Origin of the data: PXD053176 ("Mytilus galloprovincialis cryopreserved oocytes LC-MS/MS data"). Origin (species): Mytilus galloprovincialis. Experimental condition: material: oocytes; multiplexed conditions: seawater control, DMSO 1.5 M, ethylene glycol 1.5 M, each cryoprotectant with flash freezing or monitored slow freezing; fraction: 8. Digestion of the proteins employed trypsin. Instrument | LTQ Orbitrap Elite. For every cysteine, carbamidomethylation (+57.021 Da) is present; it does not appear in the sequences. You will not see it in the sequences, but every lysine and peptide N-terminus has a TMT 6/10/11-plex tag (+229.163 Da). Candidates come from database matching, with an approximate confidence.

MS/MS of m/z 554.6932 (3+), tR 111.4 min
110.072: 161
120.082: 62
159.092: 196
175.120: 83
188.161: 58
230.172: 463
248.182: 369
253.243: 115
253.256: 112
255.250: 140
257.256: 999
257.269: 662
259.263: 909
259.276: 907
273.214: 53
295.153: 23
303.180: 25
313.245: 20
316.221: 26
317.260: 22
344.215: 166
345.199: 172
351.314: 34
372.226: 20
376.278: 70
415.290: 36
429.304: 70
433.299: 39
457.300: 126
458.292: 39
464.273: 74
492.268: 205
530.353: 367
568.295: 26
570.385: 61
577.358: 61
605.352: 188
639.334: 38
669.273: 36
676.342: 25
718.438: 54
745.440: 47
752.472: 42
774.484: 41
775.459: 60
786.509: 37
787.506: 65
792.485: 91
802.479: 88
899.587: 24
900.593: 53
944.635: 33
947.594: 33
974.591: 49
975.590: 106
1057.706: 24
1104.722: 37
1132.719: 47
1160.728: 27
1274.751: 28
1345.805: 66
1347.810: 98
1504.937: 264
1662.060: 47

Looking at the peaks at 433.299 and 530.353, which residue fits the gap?
Measured gap 97.054 versus residue mass 97.053: a match to proline (P).

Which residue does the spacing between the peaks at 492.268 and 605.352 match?
Taking the difference yields 113.084, in agreement with leucine or isoleucine (L/I), residue mass 113.084.

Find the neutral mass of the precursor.
That works out to 1661.058 Da: (m/z − 1.00728) × 3.

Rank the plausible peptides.
DFILGKPGK (prob. 0.99)

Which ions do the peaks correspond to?
* 120.082 = immonium F
* 230.172 = tag ion
* 345.199 = b1
* 376.278 = y1
* 415.290 = y2-H2O
* 433.299 = y2
* 464.273 = a2
* 492.268 = b2
* 530.353 = y3
* 577.358 = a3
* 605.352 = b3
* 718.438 = b4
* 775.459 = b5
* 944.635 = y5
* 1104.722 = a6
* 1132.719 = b6
* 1662.060 = precursor